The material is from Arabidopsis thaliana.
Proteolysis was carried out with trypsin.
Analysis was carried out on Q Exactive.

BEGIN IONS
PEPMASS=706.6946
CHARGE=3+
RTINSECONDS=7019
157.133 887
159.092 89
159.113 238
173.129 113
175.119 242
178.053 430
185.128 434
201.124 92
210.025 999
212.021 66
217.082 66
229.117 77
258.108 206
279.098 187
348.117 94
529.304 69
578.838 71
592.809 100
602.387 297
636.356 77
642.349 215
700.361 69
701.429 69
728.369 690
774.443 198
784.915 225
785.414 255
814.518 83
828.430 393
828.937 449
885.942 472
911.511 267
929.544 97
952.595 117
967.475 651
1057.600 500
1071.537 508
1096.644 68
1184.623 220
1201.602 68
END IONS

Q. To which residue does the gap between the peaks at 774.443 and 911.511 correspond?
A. The gap amounts to 137.068; the matching residue is histidine (H) at residue mass 137.059.

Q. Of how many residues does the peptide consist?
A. Its length is 19 residues.

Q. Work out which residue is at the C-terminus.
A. R, that is, arginine.

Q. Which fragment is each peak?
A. 175.119: y1 +R; 774.443: y7; 911.511: y8 +H; 1071.537: y9 +C[Carbamidomethyl]; 1184.623: y10 +I; 592.809: y10++; 642.349: y11++ +V; 728.369: y13++ +GD; 784.915: y14++ +L; 828.430: y15++ +S; 885.942: y16++ +D; 967.475: y17++ +Y; 185.128: b2 +AL; 157.133: a2; 173.129: SL-CO internal; 201.124: SL internal; 279.098: YD internal; 785.414: y14++ isotope; 828.937: y15++ isotope

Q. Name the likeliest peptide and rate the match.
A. ALYDSLGDVIC[Carbamidomethyl]HGDKSVIR, 99%

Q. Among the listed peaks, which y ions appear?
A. y1, y7, y8, y9, y10, y11, y13, y14, y15, y16 and y17.

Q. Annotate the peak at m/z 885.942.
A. That peak, m/z 885.942, is y16++: the last 16 residues (DSLGDVICHGDKSVIR), charge 2+.